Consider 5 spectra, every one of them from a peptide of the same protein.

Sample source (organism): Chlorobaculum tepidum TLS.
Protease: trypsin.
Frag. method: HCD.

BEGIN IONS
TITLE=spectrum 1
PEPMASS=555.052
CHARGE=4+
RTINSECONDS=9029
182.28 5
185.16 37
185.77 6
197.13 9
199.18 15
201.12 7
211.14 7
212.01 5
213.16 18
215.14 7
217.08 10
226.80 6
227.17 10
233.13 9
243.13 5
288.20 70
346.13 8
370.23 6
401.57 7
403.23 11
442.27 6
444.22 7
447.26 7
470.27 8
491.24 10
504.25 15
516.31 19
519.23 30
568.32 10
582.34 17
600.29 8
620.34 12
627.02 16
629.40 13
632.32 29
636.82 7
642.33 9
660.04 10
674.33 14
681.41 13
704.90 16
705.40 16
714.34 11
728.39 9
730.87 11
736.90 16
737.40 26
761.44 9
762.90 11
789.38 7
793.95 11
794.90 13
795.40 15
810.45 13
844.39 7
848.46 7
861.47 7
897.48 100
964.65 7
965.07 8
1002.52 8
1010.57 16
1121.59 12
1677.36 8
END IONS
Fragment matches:
mz,ion
288.20,y2
370.23,y6-H2O++
403.23,y3
491.24,a4
516.31,y4
519.23,b4
568.32,b5-CH4SO
629.40,y5
632.32,b5
674.33,b11++
704.90,y12-CH4SO++
705.40,y12-CH4SO++ isotope
730.87,b12++
736.90,y12++
737.40,y12++ isotope
794.90,b13++
795.40,b13++ isotope
Candidate: RM[+15.9949]SQLLSM[+15.9949]RPDLQILDIR
Confidence in the match: confident, 99%
Probably mixed in: VLSEVFLFR, charge 2, m/z 555.32; its peaks: b2 213.16, y4 582.34, y5 681.41, y6 810.45, y7 897.48, y8 1010.57

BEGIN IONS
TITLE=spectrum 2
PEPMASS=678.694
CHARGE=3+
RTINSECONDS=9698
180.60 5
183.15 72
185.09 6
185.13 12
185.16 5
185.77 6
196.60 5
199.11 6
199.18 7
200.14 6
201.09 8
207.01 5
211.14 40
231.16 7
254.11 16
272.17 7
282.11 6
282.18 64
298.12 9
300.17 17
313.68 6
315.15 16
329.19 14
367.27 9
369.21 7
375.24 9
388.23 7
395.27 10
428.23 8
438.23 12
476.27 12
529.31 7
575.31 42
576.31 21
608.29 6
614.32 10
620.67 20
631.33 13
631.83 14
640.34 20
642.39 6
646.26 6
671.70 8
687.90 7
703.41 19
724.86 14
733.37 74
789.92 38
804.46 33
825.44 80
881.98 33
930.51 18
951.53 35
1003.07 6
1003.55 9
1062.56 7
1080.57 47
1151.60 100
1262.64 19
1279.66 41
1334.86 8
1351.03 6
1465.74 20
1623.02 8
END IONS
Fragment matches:
mz,ion
183.15,internal PL-CO
185.09,internal SP
185.13,internal LA
200.14,internal KA
201.09,internal AE
211.14,internal PL
254.11,b3-H2O
272.17,internal LW-CO
282.18,internal PLA
300.17,internal LW
315.15,internal WQ
369.21,internal SPLA
375.24,y3
395.27,internal PLAL
428.23,internal LWQ
438.23,b5-H2O
476.27,y8++
575.31,y5
576.31,y10++
620.67,y16+++
631.33,y11-H2O++
631.83,y11-NH3++
640.34,y11++
703.41,y6
724.86,y12-NH3++
733.37,y12++
789.92,y13++
804.46,y7
825.44,y14++
881.98,y15++
930.51,y16++
951.53,y8
1062.56,y9-H2O
1080.57,y9
1151.60,y10
1262.64,y11-NH3
1279.66,y11
1465.74,y12
Candidate: SSPLALWQAEFTKAELSR
Confidence in the match: confident, 99%

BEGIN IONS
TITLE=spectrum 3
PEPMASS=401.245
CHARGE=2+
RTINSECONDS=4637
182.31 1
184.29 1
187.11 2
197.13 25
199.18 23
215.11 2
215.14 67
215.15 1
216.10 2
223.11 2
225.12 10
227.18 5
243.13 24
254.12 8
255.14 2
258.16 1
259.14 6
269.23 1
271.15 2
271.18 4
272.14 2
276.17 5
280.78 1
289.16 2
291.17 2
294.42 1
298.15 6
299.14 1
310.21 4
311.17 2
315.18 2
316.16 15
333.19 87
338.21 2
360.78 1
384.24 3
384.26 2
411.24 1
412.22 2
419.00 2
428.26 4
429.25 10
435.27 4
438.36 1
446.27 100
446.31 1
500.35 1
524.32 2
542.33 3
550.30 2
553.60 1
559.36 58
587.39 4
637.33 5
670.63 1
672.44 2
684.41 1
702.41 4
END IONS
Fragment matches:
mz,ion
199.18,internal LI-CO
215.14,a2
225.12,b2-H2O
227.18,internal LI
243.13,b2
258.16,y2-H2O
259.14,y2-NH3
271.18,y5-H2O++
276.17,y2
315.18,y3-H2O
316.16,y3-NH3
333.19,y3
338.21,b3-H2O
428.26,y4-H2O
429.25,y4-NH3
446.27,y4
542.33,y5-NH3
559.36,y5
672.44,y6
Candidate: ELIIGTR
Confidence in the match: confident, 99%

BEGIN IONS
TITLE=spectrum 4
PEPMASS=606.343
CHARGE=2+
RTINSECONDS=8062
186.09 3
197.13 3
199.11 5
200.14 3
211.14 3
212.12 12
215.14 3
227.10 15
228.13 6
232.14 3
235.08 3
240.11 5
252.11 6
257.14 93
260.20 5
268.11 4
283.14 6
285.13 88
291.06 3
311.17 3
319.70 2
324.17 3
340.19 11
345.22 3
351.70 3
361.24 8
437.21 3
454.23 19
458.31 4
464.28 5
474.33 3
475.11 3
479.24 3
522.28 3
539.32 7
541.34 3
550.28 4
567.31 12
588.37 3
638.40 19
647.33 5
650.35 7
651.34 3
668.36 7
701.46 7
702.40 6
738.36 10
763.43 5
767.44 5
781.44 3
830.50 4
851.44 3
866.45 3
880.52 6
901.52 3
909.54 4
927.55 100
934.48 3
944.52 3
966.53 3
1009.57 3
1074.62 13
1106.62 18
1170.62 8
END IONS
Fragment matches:
mz,ion
197.13,internal IT-H2O
199.11,internal PE-CO
200.14,internal LN-CO
215.14,internal IT
227.10,internal PE
228.13,internal LN
257.14,a2
260.20,y2
285.13,b2
340.19,internal PEL
361.24,y3
454.23,internal PELN
464.28,y8++
474.33,y4
567.31,internal PELNI
588.37,y5
668.36,internal PELNIT
701.46,y6
738.36,b6
830.50,y7
851.44,b7
909.54,y8-H2O
927.55,y8
934.48,b8-H2O
1074.62,y9
Candidate: HFPELNITLK
Confidence in the match: confident, 99%

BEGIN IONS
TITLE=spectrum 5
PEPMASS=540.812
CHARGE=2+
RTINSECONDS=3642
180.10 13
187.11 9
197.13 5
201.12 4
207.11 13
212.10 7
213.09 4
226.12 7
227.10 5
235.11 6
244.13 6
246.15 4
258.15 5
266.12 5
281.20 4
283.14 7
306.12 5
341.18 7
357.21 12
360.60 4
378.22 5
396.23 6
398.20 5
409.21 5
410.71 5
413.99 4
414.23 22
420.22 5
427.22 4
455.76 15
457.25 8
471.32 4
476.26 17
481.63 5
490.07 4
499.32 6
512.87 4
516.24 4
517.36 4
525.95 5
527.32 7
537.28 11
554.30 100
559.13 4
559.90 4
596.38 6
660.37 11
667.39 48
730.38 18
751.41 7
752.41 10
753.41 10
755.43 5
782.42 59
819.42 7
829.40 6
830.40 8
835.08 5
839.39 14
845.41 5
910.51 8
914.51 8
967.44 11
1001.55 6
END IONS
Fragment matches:
mz,ion
212.10,internal PN
244.13,internal KD
246.15,y2
281.20,b3-H2O
357.21,internal LKD
396.23,b4-H2O
414.23,b4
455.76,y8++
457.25,y4
499.32,a5
527.32,b5
537.28,y5-NH3
554.30,y5
667.39,y6
782.42,y7
910.51,y8
Candidate: GLKDLPPNAR
Confidence in the match: confident, 99%

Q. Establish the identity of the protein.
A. Porphobilinogen deaminase (hemC, Q8KCJ4).

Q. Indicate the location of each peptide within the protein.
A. ELIIGTR (4-10), SSPLALWQAEFTKAELSR (11-28), HFPELNITLK (29-38), GLKDLPPNAR (114-123), RMSQLLSMRPDLQILDIR (131-148).

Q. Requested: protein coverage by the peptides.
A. 63 of 312 amino acid residues (20%).